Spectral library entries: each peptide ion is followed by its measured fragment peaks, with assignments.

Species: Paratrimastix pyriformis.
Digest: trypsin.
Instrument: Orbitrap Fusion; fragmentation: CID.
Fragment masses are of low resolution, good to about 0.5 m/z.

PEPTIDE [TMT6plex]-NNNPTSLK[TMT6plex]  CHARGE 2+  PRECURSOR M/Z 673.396
[230.16,8.09],
[285.77,2.23],
[344.28,9.64] [b(1)],
[376.29,27.44] [y(1)],
[430.34,5.07] [a(2)],
[458.16,8.62] [b(2)],
[458.85,2.39],
[489.44,7.88] [y(2)],
[544.33,11.13] [a(3)],
[554.04,2.25],
[555.06,4.92],
[572.16,36.91] [b(3)],
[573.12,6.24] [b(3) isotope],
[576.39,13.78] [y(3)],
[595.32,6.13],
[596.29,4.47],
[620.17,2.63],
[623.66,5.55],
[624.78,2.63],
[625.58,4.24],
[638.40,3.10],
[639.58,2.57],
[640.28,2.92],
[641.23,31.45],
[642.30,6.39],
[642.95,4.37],
[645.26,2.45],
[651.24,11.47],
[652.10,4.48],
[652.76,2.17],
[655.13,4.47],
[656.13,8.97],
[657.39,3.41],
[658.25,3.14],
[661.04,2.58],
[663.14,4.75],
[664.12,8.58],
[664.77,100.00] [p-H2O 2+],
[665.69,3.53],
[726.40,2.08],
[753.09,4.76],
[756.36,4.12],
[770.33,6.17] [b(5)],
[774.45,46.09] [y(5)],
[775.46,5.55] [y(5) isotope],
[857.49,6.79] [b(6)],
[871.46,4.60] [y(6)-NH3],
[888.58,13.75] [y(6)],
[890.29,2.53],
[942.74,2.47],
[952.62,8.99] [b(7)-H2O],
[970.67,13.81] [b(7)],
[1002.64,9.66] [y(7)],
[1099.71,2.24],
[1116.80,10.44],
[1170.78,2.16],
[1171.75,2.83],
[1172.71,2.13],
[1173.95,8.84],
[1187.74,9.53],
[1188.74,16.39],
[1189.73,11.57],
[1190.75,25.63],
[1191.82,21.94]
Chance of being right: 99%

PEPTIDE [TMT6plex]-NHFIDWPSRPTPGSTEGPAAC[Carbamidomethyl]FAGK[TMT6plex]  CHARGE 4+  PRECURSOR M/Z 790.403
[326.33,1.66],
[376.35,6.09] [y(1)],
[406.27,3.39] [y(5) 2+],
[428.91,2.59],
[433.35,40.38] [y(2)],
[434.38,5.98] [y(2) isotope],
[450.68,2.30],
[504.33,28.27] [y(3)],
[505.40,5.15] [y(3) isotope],
[521.70,2.02],
[526.08,6.74],
[554.41,4.82],
[651.36,19.24] [y(4)],
[652.42,4.17] [y(4) isotope],
[654.03,1.89],
[684.93,2.31],
[692.00,6.98] [b(9) 2+],
[697.45,1.77],
[703.85,6.85],
[724.90,1.61],
[736.22,4.90],
[747.29,3.27],
[750.57,4.20],
[753.82,7.24],
[759.96,40.48] [b(19) 3+],
[761.57,1.71],
[762.64,1.60],
[768.15,3.57],
[768.83,2.51],
[771.67,1.95],
[774.18,2.01],
[777.52,11.21] [b(20)-H2O 3+],
[781.60,3.02],
[782.40,1.85],
[806.64,12.78],
[811.47,15.42] [y(5)],
[812.78,5.84],
[827.67,5.08],
[831.12,2.80],
[837.01,36.84] [b(21) 3+],
[855.92,30.15],
[857.66,2.63],
[876.77,7.32],
[879.87,3.10],
[882.55,4.33] [y(6)],
[886.08,36.13] [b(22) 3+],
[887.26,1.70],
[900.30,3.08],
[903.97,3.48],
[909.82,100.00] [b(23) 3+],
[911.28,5.15],
[912.21,3.43],
[928.79,22.00] [b(24) 3+],
[929.79,2.01],
[934.38,2.73],
[953.56,2.30] [y(7)],
[962.31,3.00],
[1026.90,17.20] [b(16) 2+],
[1054.94,4.77] [b(17) 2+],
[1055.66,10.88],
[1139.46,7.04],
[1175.15,20.63],
[1209.54,3.39],
[1255.08,6.37]
Chance of being right: 99%

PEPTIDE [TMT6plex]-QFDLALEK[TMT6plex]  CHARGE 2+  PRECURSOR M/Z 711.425
[230.31,14.71],
[231.28,1.84],
[247.28,2.12],
[248.22,1.38],
[330.29,9.36] [a(1)],
[331.23,3.38],
[358.30,23.73] [b(1)],
[359.30,6.95],
[376.33,28.49] [y(1)],
[377.62,11.80],
[477.33,4.08] [a(2)],
[478.36,1.95],
[487.38,2.07],
[505.33,27.44] [b(2) or y(2)],
[506.35,11.94],
[523.39,3.36],
[548.47,2.18],
[602.35,1.93] [b(3)-H2O],
[603.26,2.06] [b(3)-NH3],
[618.48,21.36] [y(3)],
[619.39,11.25] [y(3) isotope],
[620.33,100.00] [b(3)],
[621.42,63.28],
[632.65,2.20],
[634.10,10.19],
[689.39,24.12] [y(4)],
[690.51,15.09],
[703.17,39.77],
[733.42,11.78] [b(4)],
[734.47,11.82],
[754.54,1.78],
[802.53,61.82] [y(5)],
[803.55,71.68],
[804.50,17.96] [b(5)],
[805.42,19.09],
[829.54,1.72],
[882.47,2.10],
[889.44,1.33],
[900.55,2.21],
[901.59,1.63],
[917.52,19.65] [b(6) or y(6)],
[918.58,32.06],
[919.79,1.90],
[982.22,1.35],
[1019.63,1.33],
[1046.59,10.53] [b(7)],
[1047.72,27.12],
[1064.71,17.02] [y(7)],
[1065.75,41.92],
[1175.77,1.84],
[1176.79,2.24],
[1192.83,3.84],
[1193.83,10.72],
[1247.78,2.77],
[1248.90,2.68],
[1249.88,2.45],
[1250.86,3.48],
[1263.88,2.29],
[1264.92,14.54],
[1265.89,18.14],
[1266.85,33.86],
[1267.84,35.67],
[1268.95,14.28],
[1270.47,1.53]
Chance of being right: 99%

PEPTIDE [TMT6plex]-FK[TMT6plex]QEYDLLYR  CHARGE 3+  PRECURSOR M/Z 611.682
[230.26,5.83],
[321.14,3.14] [y(2)-NH3],
[329.21,1.63],
[338.21,1.80],
[353.94,2.75],
[367.82,3.12] [b(2) 2+],
[376.30,3.41],
[377.13,2.67],
[417.95,1.46],
[431.89,3.78] [b(3) 2+],
[442.42,1.49],
[451.11,1.40],
[482.48,6.14],
[489.23,1.69],
[496.57,16.35] [b(4) 2+],
[543.43,1.69],
[547.48,1.58],
[559.23,1.46],
[563.49,2.44],
[564.32,35.69] [y(4)],
[565.44,13.66] [y(4) isotope],
[576.50,3.43],
[577.23,2.68],
[577.88,3.52] [b(5) 2+],
[578.53,2.78],
[586.06,3.07],
[586.93,4.97],
[589.62,1.49],
[591.78,1.98],
[593.98,2.11],
[596.64,2.32],
[598.15,2.46],
[599.28,2.85],
[600.39,2.60],
[602.90,2.60],
[603.88,1.51],
[605.96,10.69] [p-H2O 3+],
[635.60,92.43] [b(6) 2+],
[637.24,2.22],
[678.27,2.17],
[692.20,38.87] [b(7) 2+],
[719.73,1.83],
[729.22,9.44] [y(9) 2+],
[733.73,2.51],
[734.44,3.16] [b(2)],
[748.29,13.95] [b(8) 2+],
[748.94,24.41],
[749.99,2.43],
[769.78,1.67],
[788.67,2.80],
[802.72,11.29],
[816.26,1.48],
[821.82,1.45],
[829.70,6.02],
[830.46,17.59] [b(9) 2+],
[838.83,100.00],
[840.24,15.23],
[842.39,4.18] [y(6)],
[843.45,5.02],
[853.40,1.62],
[1065.79,1.64],
[1099.64,1.72],
[1112.76,3.51],
[1113.56,1.68]
Chance of being right: 99%